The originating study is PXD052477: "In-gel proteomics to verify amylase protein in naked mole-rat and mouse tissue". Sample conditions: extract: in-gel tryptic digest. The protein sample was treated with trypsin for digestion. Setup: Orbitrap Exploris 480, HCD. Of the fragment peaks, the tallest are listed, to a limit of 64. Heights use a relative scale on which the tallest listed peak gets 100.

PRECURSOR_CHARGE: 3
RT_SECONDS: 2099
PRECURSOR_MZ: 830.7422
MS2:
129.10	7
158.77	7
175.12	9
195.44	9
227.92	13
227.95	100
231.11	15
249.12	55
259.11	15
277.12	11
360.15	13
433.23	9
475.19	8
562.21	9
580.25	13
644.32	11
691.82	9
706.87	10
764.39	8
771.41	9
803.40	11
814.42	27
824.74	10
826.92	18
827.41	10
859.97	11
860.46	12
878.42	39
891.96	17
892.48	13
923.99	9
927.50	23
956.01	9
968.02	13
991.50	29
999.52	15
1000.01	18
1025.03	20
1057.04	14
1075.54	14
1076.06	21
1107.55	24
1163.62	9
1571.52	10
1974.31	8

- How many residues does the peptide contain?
  The peptide is 22 residues long.

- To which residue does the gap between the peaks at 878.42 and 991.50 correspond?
  The interval measures 113.08 and matches leucine or isoleucine (L/I), residue mass 113.08.

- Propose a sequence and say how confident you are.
  EFTDSQLQEGKHVIGLQM[Oxidation]GSNR
Confidence in the match: confident, 99%

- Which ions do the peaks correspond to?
  175.12 is y1 | 249.12 is a2 | 259.11 is b2-H2O | 277.12 is b2 | 360.15 is b3-H2O | 475.19 is b4-H2O | 562.21 is b5-H2O | 580.25 is y5 | 691.82 is b12-H2O^2 | 706.87 is y13^2 | 771.41 is y14^2 | 803.40 is y7-H2O | 814.42 is y8-CH4SO | 824.74 is precursor-H2O^3 | 826.92 is y15-NH3^2 | 878.42 is y8 | 891.96 is b16^2 | 927.50 is y9-CH4SO | 956.01 is y17^2 | 991.50 is y9 | 999.52 is y18^2 | 1025.03 is y19-CH4SO^2 | 1057.04 is y19^2 | 1107.55 is y20^2

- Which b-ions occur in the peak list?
  b2 and b16.

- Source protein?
  Transgelin (Tagln, G5BHJ9, Heterocephalus glaber), residues 162 to 183.

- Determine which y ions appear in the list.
  y1, y5, y8, y9, y13, y14, y17, y18, y19 and y20.

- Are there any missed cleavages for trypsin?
  1, after K11.